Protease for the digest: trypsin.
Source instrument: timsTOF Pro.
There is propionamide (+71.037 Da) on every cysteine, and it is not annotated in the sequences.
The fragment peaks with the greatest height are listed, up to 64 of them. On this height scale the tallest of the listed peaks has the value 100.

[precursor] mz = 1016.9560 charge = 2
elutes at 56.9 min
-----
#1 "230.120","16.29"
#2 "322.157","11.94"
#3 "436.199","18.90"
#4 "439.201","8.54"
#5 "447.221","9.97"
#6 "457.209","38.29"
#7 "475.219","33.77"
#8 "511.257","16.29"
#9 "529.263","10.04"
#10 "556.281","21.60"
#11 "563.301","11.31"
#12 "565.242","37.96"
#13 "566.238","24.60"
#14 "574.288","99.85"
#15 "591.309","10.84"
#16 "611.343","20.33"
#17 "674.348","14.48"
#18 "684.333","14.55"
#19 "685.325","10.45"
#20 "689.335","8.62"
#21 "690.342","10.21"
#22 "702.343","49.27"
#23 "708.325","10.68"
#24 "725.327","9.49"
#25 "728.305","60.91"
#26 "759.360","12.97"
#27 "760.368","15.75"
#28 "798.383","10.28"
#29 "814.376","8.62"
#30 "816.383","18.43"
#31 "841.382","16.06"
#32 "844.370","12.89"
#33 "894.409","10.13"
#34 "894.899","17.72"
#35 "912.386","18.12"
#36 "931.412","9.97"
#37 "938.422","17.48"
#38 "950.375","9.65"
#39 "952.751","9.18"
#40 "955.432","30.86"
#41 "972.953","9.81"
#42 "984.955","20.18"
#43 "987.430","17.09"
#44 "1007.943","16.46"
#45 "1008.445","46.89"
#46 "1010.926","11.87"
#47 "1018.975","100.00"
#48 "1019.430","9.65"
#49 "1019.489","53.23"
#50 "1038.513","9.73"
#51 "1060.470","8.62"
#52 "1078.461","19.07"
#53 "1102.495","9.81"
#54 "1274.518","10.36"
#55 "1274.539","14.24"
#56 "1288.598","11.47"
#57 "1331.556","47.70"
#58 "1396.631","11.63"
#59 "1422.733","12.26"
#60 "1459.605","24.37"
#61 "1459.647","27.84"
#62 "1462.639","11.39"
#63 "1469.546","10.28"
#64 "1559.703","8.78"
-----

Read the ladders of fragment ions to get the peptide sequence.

The precursor ion (m/z 1016.9560, charge 2+) has a neutral mass of 2031.897 Da.

y series, C-terminal residue first, counted from water plus a proton (19.018):
y2 322.157: +303.139 = a mass that would fit M(+15.99) + R
y3 436.199: +114.042 = N
y4 565.242: +129.043 = E
y5 728.305: +163.063 = Y
y6 841.382: +113.077 = L/I
y7 955.432: +114.050 = N
y8 1102.495: +147.063 = F
y10 1274.539: +172.044 = a mass that would fit D + G
y11 1331.556: +57.017 = G
End of the y ladder to MH+: 701.35 = a gap that this step does not resolve

The b series goes from the N-terminus, and its starting value is a proton (1.007):
b(n) 475.219: +474.212 = a gap that this step does not resolve
b(n) 574.288: +99.069 = V
b(n) 702.343: +128.055 = Q
b(n) 759.360: +57.017 = G
b(n) 816.383: +57.023 = G
b(n) 931.412: +115.029 = D
b(n) 1078.461: +147.049 = F

Reading, N- to C-terminus: <gap 474.212>VQGGDFNLYEN<gap 303.139> (unresolved stretches are given as masses). L is written for L/I.

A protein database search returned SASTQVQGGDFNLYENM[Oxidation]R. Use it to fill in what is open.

474.212: SASTQ, 474.207 by calculation
303.139: M[Oxidation]R, 303.137 by calculation
Its calculated mass is 2031.896 Da, and the precursor gives 2031.897.

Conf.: firm
Labelled peaks: 322.157 is y2; 436.199 is y3; 565.242 is y4; 728.305 is y5; 841.382 is y6; 955.432 is y7; 1102.495 is y8; 1274.539 is y10; 1331.556 is y11; 1459.647 is y12; 894.409 is y15++; 475.219 is b5; 574.288 is b6; 702.343 is b7; 759.360 is b8; 816.383 is b9; 931.412 is b10; 1078.461 is b11; 938.422 is y7-NH3; 457.209 is b5-H2O; 556.281 is b6-H2O; 684.333 is b7-H2O; 685.325 is b7-NH3; 798.383 is b9-H2O; 1060.470 is b11-H2O; 1288.598 is b13-NH3; 447.221 is a5; 674.348 is a7; 984.955 is precursor-CH4SO++; 1007.943 is precursor-H2O++; 1008.445 is precursor-NH3++